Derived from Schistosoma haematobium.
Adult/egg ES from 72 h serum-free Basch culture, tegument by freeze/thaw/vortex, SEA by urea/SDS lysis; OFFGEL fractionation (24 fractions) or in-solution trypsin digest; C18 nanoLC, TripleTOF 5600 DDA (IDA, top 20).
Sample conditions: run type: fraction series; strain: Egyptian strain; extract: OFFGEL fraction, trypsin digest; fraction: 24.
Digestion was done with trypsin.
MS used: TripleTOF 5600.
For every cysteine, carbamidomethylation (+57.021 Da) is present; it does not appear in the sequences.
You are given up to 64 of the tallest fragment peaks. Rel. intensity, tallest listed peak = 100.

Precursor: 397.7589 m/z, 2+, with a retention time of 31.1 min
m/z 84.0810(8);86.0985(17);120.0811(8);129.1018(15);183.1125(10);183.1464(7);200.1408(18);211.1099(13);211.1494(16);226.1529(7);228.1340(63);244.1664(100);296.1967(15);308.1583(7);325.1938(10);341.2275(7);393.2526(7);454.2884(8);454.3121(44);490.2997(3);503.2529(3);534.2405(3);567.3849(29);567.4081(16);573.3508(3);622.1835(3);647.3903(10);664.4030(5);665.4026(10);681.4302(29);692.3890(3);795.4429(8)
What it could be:
1) LNIPIPK, outside chance
2) INLPIPK, outside chance
3) LNLPLPK, outside chance
Neutral mass: 793.503 Da
Annotation, taking the likeliest candidate: [(84.0810, "imm K-NH3"), (86.0985, "imm L/I"), (129.1018, "y1-H2O+"), (200.1408, "a2+"), (211.1099, "b2-NH3+"), (226.1529, "y2-H2O+"), (228.1340, "b2+"), (244.1664, "y2+"), (567.3849, "y5+"), (664.4030, "y6-NH3+"), (681.4302, "y6+")]